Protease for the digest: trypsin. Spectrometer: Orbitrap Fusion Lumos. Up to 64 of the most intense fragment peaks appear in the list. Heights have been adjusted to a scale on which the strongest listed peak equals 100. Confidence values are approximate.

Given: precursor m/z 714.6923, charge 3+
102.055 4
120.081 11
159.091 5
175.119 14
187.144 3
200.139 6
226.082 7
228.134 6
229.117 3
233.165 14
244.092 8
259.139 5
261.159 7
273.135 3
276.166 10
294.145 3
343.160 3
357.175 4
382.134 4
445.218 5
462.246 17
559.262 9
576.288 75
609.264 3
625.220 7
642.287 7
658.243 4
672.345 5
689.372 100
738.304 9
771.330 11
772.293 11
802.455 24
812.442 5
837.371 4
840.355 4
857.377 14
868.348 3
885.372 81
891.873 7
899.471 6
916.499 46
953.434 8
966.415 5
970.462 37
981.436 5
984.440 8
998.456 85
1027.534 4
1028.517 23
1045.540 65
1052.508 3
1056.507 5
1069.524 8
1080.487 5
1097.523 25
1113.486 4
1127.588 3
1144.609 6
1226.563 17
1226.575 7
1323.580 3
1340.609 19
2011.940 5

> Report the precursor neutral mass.
2141.055 Da, the result of (m/z minus 1.00728) times 3.

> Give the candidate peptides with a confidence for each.
IFEDHENLVENLLNWTR, probability 99%

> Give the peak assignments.
mz,ion
175.119,y1
276.166,y2
462.246,y3
576.288,y4
689.372,y5
802.455,y6
916.499,y7
1045.540,y8
1144.609,y9
261.159,b2
642.287,b5
771.330,b6
885.372,b7
998.456,b8
1097.523,b9
1226.563,b10
1340.609,b11
259.139,y2-NH3
445.218,y3-NH3
559.262,y4-NH3
672.345,y5-NH3
899.471,y7-NH3
1027.534,y8-H2O
1028.517,y8-NH3
1127.588,y9-NH3
2011.940,y16-NH3
868.348,b7-NH3
981.436,b8-NH3
1323.580,b11-NH3
233.165,a2
857.377,a7
970.462,a8
1069.524,a9
200.139,int NL-CO
226.082,int EN-H2O
228.134,int NL
229.117,int VE
244.092,int EN
343.160,int VEN
357.175,int ENL
382.134,int EDH
102.055,E immonium
120.081,F immonium
159.091,W immonium

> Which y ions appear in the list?
y1, y2, y3, y4, y5, y6, y7, y8 and y9.

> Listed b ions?
b2, b5, b6, b7, b8, b9, b10 and b11.